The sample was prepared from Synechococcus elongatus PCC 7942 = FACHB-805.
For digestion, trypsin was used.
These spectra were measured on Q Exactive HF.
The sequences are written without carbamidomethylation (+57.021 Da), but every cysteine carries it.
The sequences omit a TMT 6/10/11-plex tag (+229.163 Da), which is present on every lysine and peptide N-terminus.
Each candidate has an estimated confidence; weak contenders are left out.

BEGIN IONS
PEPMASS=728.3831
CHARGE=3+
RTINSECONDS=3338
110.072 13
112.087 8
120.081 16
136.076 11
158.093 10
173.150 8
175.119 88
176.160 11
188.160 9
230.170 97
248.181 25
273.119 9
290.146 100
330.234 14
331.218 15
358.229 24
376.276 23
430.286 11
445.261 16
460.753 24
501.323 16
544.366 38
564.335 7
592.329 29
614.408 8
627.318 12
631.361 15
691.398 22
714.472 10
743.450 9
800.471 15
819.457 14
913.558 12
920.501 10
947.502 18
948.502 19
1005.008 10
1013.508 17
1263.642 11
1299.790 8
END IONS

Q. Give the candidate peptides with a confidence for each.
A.
- QSFVQELSDKASDDR (99%)

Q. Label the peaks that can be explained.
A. 112.09 is Imm-R-NH3, 120.08 is Imm-F, 158.09 is y1-NH3, 175.12 is y1, 230.17 is cleaved tag, 273.12 is y2-NH3, 290.15 is y2, 330.23 is a1, 358.23 is b1, 445.26 is b2, 460.75 is y6^2+, 564.34 is a3, 592.33 is b3, 631.36 is int SDKA, 691.40 is b4, 819.46 is b5, 920.50 is y6, 947.50 is b13^2+, 948.50 is b6, 1005.01 is b14^2+, 1263.64 is b9
Probable second peptide in the scan: TVALEGLPAK/2 at m/z 728.96, with 376.28 is y1, 430.29 is b2, 501.32 is b3, 544.37 is y3, 614.41 is b4, 714.47 is y5, 743.45 is b5, 800.47 is b6, 913.56 is b7